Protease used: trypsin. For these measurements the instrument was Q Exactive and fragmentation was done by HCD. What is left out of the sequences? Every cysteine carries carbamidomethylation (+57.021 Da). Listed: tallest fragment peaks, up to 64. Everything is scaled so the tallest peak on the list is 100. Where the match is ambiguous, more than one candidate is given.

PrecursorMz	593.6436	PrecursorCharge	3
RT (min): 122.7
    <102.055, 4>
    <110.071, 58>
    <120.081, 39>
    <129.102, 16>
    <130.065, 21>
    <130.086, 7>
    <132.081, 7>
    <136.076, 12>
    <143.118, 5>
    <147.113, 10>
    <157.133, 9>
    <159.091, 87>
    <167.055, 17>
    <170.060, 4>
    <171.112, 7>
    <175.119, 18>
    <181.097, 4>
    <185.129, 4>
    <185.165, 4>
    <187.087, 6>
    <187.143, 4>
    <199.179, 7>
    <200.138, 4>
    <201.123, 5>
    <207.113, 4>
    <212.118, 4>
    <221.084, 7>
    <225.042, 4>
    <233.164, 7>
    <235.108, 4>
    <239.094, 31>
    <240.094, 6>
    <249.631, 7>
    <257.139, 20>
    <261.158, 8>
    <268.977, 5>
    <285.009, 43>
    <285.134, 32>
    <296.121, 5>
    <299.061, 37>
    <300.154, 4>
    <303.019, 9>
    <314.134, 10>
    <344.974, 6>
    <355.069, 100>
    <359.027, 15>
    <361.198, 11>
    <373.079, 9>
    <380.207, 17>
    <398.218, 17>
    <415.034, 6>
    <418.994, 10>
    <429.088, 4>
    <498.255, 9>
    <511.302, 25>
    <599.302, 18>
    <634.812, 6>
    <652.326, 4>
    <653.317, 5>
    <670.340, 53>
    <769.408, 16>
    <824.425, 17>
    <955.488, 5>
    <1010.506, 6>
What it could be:
* HFILPTDWVATHWR (secure, 99%)
Modified residues: none | Elemental formula: C86H119N23O19 | Explained intensity: 53% | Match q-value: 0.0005 | Precursor neutral mass: 1777.909 Da | Residues the ladder does not order: H1-F2, P5-D7
Ion assignments:
| m/z | ion |
|---|---|
| 110.071 | H immonium |
| 120.081 | F immonium |
| 143.118 | int. VA-CO |
| 159.091 | W immonium |
| 171.112 | int. VA |
| 175.119 | y1 |
| 233.164 | int. FI-CO |
| 249.631 | y3^2 |
| 257.139 | a2 |
| 261.158 | int. FI |
| 285.134 | b2 |
| 296.121 | int. PTD-H2O |
| 300.154 | y4^2 |
| 314.134 | int. PTD |
| 361.198 | y2 |
| 380.207 | b3-H2O |
| 398.218 | b3 |
| 498.255 | y3 |
| 511.302 | b4 |
| 599.302 | y4 |
| 634.812 | y10^2 |
| 652.326 | y5-H2O |
| 653.317 | y5-NH3 |
| 670.340 | y5 |
| 769.408 | y6 |
| 824.425 | b7 |
| 955.488 | y7 |
| 1010.506 | b8 |